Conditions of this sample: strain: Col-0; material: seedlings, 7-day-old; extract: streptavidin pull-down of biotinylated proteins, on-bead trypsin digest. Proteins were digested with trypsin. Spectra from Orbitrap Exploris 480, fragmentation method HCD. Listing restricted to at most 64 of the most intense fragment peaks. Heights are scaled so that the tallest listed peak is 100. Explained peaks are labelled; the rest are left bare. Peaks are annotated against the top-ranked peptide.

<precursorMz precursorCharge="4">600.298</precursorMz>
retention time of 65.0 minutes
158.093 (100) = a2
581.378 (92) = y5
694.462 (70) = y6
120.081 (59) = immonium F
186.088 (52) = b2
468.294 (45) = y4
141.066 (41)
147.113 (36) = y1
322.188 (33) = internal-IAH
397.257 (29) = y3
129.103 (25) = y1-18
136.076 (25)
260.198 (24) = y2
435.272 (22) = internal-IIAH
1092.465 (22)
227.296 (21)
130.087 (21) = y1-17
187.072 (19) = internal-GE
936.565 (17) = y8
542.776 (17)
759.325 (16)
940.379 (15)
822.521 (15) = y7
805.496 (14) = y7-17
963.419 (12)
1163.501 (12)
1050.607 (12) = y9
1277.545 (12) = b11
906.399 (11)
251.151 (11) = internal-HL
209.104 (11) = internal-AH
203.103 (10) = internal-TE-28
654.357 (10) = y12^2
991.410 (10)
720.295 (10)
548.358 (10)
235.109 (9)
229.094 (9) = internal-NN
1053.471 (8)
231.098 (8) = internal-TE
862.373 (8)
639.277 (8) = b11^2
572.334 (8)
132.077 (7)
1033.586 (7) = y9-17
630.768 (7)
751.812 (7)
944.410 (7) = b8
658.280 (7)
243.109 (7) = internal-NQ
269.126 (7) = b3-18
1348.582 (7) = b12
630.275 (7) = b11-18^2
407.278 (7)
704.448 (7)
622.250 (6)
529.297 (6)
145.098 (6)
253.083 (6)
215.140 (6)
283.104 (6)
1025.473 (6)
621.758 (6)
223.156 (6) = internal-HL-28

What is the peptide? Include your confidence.
1. NATEERDQFGEANNQIIAHLK (confidence 99%)

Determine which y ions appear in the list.
y1, y2, y3, y4, y5, y6, y7, y8, y9 and y12.